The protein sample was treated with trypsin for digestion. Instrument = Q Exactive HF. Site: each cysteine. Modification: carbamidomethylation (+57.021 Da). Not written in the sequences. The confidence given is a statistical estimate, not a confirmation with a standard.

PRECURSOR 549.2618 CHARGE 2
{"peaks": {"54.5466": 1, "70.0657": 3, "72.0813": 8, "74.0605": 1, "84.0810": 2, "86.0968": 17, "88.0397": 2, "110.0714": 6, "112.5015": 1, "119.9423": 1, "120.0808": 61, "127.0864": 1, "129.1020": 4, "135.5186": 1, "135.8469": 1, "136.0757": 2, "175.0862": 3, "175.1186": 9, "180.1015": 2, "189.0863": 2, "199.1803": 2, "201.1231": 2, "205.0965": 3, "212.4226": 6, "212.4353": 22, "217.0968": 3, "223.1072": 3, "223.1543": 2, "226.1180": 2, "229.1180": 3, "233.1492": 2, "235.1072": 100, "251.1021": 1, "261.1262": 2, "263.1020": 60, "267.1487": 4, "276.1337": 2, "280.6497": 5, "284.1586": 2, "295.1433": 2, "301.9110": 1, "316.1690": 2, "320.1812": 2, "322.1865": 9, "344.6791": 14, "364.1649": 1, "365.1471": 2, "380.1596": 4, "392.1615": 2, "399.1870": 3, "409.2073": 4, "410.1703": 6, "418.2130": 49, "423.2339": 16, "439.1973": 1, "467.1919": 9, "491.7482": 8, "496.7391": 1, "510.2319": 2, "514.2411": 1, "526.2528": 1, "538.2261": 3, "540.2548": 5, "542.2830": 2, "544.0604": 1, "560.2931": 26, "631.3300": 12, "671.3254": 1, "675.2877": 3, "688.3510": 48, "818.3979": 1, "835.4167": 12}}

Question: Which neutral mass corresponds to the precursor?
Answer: Taking the proton mass 1.00728 off the m/z and then multiplying by 2 gives 1096.509 Da.

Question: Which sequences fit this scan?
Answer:
#1 DFFGAHTFR (near certain, 99%)

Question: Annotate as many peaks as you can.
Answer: 74.0605 imm(T), 88.0397 a1, 110.0714 imm(H), 120.0808 imm(F), 175.1186 y1, 205.0965 internal-FG, 235.1072 a2, 263.1020 b2, 267.1487 internal-FF-CO, 276.1337 internal-FGA, 280.6497 y4(2+), 295.1433 internal-FF, 316.1690 y5(2+), 322.1865 y2, 344.6791 y6(2+), 392.1615 b3-H2O, 409.2073 y7-H2O(2+), 410.1703 b3, 418.2130 y7(2+), 423.2339 y3, 439.1973 a4, 467.1919 b4, 491.7482 y8(2+), 510.2319 a5, 538.2261 b5, 540.2548 precursor-H2O(2+), 542.2830 y4-H2O, 560.2931 y4, 631.3300 y5, 671.3254 y6-NH3, 675.2877 b6, 688.3510 y6, 818.3979 y7-NH3, 835.4167 y7

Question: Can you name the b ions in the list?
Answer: b2, b3, b4, b5 and b6.